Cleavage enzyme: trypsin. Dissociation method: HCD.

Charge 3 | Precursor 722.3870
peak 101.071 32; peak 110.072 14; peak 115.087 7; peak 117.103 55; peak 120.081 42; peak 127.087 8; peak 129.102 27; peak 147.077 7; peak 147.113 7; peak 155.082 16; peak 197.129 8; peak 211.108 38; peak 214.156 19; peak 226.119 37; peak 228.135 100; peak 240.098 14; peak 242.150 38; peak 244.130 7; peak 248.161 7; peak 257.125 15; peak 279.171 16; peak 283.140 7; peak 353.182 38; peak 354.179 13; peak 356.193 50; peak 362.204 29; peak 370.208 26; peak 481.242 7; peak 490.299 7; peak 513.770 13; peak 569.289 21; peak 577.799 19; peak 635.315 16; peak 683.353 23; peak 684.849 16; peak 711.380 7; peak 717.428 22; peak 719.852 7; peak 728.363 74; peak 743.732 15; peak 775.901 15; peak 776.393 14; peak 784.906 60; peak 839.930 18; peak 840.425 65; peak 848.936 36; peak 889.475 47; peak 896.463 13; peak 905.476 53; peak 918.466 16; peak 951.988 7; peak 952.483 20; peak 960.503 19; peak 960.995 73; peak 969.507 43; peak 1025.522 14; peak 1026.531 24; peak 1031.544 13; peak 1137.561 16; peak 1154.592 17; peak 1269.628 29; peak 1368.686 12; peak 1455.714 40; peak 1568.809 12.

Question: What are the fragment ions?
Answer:
mz,ion
147.113,y1+
248.161,y2+
362.204,y3+
490.299,y4+
717.428,y6+
889.475,y8+
1026.531,y9+
513.770,y9++
1154.592,y10+
577.799,y10++
1269.628,y11+
635.315,y11++
1368.686,y12+
684.849,y12++
1455.714,y13+
728.363,y13++
1568.809,y14+
784.906,y14++
848.936,y15++
905.476,y16++
969.507,y17++
228.135,b2+
356.193,b3+
129.102,y1-H2O+
1137.561,y10-NH3+
569.289,y10-NH3++
719.852,y13-NH3++
775.901,y14-H2O++
776.393,y14-NH3++
839.930,y15-H2O++
840.425,y15-NH3++
960.503,y17-H2O++
960.995,y17-NH3++
211.108,b2-NH3+
214.156,QL-CO internal
242.150,QL internal
257.125,QQ internal
370.208,QQL internal
101.071,immonium Q
110.072,immonium H

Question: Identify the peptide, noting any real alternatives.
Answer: VQQLQISVDQHGDNLKNTK - firm

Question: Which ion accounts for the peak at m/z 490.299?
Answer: m/z 490.299 corresponds to y4+, i.e. the last 4 residues (KNTK), charge 1+.

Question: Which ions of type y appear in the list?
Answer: y1, y2, y3, y4, y6, y8, y9, y10, y11, y12, y13, y14, y15, y16 and y17.

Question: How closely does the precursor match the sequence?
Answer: Calc. m/z 722.3818, error +7.2 ppm.